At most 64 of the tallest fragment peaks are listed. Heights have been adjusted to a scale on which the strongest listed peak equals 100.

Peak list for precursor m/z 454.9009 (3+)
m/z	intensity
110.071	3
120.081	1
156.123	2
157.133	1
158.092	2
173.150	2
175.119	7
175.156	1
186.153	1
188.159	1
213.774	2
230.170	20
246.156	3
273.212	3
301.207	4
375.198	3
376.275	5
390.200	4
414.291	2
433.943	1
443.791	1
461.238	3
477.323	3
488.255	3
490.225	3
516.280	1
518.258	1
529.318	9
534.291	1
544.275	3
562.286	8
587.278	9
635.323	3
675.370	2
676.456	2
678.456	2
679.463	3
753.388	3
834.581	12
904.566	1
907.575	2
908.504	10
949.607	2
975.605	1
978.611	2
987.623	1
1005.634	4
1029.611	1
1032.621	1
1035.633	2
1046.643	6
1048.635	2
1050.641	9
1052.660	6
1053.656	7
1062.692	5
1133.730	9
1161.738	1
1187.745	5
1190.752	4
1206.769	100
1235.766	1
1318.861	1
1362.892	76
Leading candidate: [TMT6plex]-C[Carbamidomethyl]ATITPDEAR [probable]
Modified residues: a TMT 6/10/11-plex tag on the N-terminus and carbamidomethylation on C1 | Calculated mass: 1361.6812 Da | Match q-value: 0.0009 | Protein: Isocitrate dehydrogenase [NADP], mitochondrial (IDH2, P48735) | Location: 113-122 | Protein's organism: Homo sapiens | Residues whose order the peaks leave open: none
Labelled peaks:
175.119 → y1
246.156 → y2
375.198 → y3
490.225 → y4
587.278 → y5
390.200 → b1
461.238 → b2
562.286 → b3
675.370 → b4
158.092 → y1-NH3
544.275 → b3-H2O
534.291 → a3
230.170 → tag ion

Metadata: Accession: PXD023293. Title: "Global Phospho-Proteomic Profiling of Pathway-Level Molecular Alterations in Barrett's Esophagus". Origin (species): Homo sapiens. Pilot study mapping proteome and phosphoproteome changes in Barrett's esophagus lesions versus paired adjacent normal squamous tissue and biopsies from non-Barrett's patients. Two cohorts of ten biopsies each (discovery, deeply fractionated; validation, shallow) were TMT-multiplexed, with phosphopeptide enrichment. Recorded for this sample: material: esophageal biopsy; multiplexed: Barrett's esophagus, paired adjacent normal and non-Barrett's control biopsies. Enzyme: trypsin. Data acquired on Q Exactive HF-X. Note that fragments of known charge are reported as if singly charged.